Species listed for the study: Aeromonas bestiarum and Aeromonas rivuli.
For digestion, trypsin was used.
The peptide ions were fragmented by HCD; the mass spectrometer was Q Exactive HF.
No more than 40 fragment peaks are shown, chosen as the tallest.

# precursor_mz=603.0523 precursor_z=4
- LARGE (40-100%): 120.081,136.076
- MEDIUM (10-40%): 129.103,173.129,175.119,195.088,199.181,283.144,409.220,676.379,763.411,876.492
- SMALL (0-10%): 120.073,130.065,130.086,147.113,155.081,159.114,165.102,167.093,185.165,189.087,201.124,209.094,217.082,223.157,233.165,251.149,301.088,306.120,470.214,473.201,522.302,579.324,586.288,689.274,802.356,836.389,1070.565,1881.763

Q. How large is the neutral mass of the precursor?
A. Neutral mass: 2408.180 Da; formula: (m/z − 1.00728) × 4.

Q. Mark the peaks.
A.
175.119 y1
409.220 y3
522.302 y4
579.324 y5
676.379 y6
763.411 y7
876.492 y8
1070.565 y10
217.082 b2
689.274 b7
802.356 b8
189.087 a2
155.081 int(PG)
167.093 int(GH-CO)
173.129 int(IS-CO)
195.088 int(GH)
201.124 int(IS)
223.157 int(HI-CO)
251.149 int(HI)
470.214 int(FQGH)
120.081 imm(F)
136.076 imm(Y)

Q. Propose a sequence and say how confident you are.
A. SEKDGGDLVYFQGHISPGIYAR
Match confidence: very high

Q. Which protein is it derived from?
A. Pyruvate dehydrogenase E1 component (aceE, A0AAP4JE26, Aeromonas bestiarum), residues 129 to 150; the same sequence is also encoded elsewhere (other genes: 1).

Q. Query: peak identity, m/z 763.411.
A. m/z 763.411 is y7: the last 7 residues (SPGIYAR), charge 1+.

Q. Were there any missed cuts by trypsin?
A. 1, located after K3.